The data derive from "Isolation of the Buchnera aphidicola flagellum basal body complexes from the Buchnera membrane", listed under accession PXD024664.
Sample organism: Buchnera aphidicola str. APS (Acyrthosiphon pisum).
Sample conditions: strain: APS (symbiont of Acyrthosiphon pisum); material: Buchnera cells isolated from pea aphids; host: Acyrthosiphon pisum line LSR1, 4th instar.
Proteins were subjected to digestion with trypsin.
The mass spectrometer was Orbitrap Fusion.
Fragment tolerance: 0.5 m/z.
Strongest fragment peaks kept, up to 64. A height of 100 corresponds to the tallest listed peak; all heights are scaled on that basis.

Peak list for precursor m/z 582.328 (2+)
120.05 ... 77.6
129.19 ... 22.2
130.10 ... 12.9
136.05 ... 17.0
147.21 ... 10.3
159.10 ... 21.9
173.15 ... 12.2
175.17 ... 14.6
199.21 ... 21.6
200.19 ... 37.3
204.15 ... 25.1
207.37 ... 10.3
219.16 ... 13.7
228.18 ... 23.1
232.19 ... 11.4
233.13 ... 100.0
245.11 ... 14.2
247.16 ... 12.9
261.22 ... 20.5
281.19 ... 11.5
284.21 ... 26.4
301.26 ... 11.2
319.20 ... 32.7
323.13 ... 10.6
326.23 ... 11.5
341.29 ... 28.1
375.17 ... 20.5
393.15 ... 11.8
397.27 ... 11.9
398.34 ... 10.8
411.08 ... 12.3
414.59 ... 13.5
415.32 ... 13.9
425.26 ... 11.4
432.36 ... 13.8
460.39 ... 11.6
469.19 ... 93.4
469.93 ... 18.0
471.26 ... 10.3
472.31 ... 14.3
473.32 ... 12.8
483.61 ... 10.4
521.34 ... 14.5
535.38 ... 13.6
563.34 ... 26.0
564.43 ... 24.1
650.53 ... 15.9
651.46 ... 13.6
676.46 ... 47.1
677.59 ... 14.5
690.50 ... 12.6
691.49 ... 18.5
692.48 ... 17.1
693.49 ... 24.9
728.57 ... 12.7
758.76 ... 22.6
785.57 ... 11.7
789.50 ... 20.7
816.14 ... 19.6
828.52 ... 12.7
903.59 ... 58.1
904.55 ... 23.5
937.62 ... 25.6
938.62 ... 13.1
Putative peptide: FINILMIDGK (99%)
Chemical formula: C54H90N12O14S | Monoisotopic mass: 1162.6420 Da | Intensity explained: 34% | Bonds covered: 8 of 9 | Source protein: Small ribosomal subunit protein uS7 (rpsG, P57594) | Residues: 26-35 | Observed mass: 1162.641 Da | Stretches of unproven order: F1-I2
What each peak is: a2 = 233.13; y8 = 903.59; y6 = 676.46; y3 = 319.20; y5 = 563.34; y2 = 204.15; y8 M+1 = 904.55; y1-H2O = 129.19; y7 = 789.50; b2 = 261.22; b3 = 375.17; y6 M+1 = 677.59; y4 = 432.36; b7-NH3 = 828.52; a4 = 460.39; y1 = 147.21; b4-NH3 = 471.26